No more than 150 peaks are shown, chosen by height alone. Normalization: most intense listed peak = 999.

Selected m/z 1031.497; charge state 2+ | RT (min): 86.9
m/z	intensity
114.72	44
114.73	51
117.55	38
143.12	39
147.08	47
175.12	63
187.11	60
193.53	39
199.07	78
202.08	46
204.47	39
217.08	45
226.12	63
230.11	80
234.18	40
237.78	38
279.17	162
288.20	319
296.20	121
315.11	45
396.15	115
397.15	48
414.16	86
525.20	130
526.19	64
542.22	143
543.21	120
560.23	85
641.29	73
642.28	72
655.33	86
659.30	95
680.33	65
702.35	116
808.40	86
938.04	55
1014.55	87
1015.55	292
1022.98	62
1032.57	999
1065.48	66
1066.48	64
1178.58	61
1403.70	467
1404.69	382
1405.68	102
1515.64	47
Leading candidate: QTNSEVPQIAADQGYGDIR
Match confidence: 0.99
Chemical formula: C86H136N26O33
Explained intensity: 50%
Bonds covered: 9 of 18
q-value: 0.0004
Protein: Uncharacterized protein (AXG93_3384s1030, A0A176WEW8)
Measured neutral mass: 2060.979 Da
Residues whose order the peaks leave open: Q1-T2, N3-E5, P7-Q8, A10-D12, G14-D17
Peaks accounted for:
175.12,y1
199.07,int(SE-H2O)
202.08,int(NS)
217.08,int(SE)
226.12,int(PQ)
230.11,b2
288.20,y2
414.16,b4-NH3
542.22,b5-H2O
543.21,b5-NH3
560.23,b5
641.29,b6-H2O
642.28,b6-NH3
659.30,b6
680.33,y6
702.35,y13++
808.40,y7
1022.98,precursor-NH3++
1065.48,y10
1066.48,y10 isotope
1178.58,y11
1403.70,y13
1404.69,y13 isotope

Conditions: The analysed material came from Marchantia polymorpha. The digesting enzyme was trypsin. Note that the data were acquired on Q Exactive with HCD fragmentation.